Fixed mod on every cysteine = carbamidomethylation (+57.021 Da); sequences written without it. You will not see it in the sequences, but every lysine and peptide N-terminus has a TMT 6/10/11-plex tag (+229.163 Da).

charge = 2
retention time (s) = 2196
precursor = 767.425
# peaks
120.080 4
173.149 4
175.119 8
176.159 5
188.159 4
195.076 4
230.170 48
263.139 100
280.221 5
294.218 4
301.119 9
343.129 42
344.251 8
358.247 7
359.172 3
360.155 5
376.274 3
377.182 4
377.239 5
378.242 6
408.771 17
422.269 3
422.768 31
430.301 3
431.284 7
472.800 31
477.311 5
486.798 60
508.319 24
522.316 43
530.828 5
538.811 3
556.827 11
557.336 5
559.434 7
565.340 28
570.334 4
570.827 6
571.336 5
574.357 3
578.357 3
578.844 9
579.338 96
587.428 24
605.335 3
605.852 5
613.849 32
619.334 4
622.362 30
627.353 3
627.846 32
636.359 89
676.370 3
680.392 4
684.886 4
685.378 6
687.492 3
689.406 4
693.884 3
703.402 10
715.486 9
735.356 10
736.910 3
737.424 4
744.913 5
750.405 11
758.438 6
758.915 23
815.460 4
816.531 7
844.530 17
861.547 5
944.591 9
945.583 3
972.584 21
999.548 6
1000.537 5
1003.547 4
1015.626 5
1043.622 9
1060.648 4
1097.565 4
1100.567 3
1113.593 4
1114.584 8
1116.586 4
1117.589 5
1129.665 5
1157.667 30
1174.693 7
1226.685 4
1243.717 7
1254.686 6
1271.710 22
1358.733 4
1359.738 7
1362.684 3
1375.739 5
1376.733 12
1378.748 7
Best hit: KQEQANNPF
Assignment confidence: 0.99
Modified residues: only the fixed ones; Elemental formula: C62[13C]8H110N16[15N]2O20; Monoisotopic mass: 1532.8353 Da; Share of listed intensity explained: 56%; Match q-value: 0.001; Stretches of unproven order: none
Fragment annotation: [(263.139, "y2"), (377.182, "y3"), (587.428, "b1"), (715.486, "b2"), (844.530, "b3"), (972.584, "b4"), (486.798, "b4++"), (1043.622, "b5"), (522.316, "b5++"), (1157.667, "b6"), (579.338, "b6++"), (1271.710, "b7"), (636.359, "b7++"), (684.886, "b8++"), (359.172, "y3-H2O"), (360.155, "y3-NH3"), (570.334, "b6-H2O++"), (570.827, "b6-NH3++"), (1254.686, "b7-NH3"), (627.353, "b7-H2O++"), (627.846, "b7-NH3++"), (676.370, "b8-NH3++"), (559.434, "a1"), (687.492, "a2"), (816.531, "a3"), (944.591, "a4"), (1015.626, "a5"), (1243.717, "a7"), (758.915, "parent-NH3++"), (120.080, "Imm-F"), (230.170, "tag ion")]

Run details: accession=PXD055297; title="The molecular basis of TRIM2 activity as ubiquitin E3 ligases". Species listed for the study: Homo sapiens and Mus musculus. Conditions of this sample: method: TMT isobaric labelling, high pH reversed-phase fractionation, nanoLC-MS/MS DDA; fraction: fraction 11. Cleavage enzyme: trypsin. For these spectra the fragmentation method was HCD.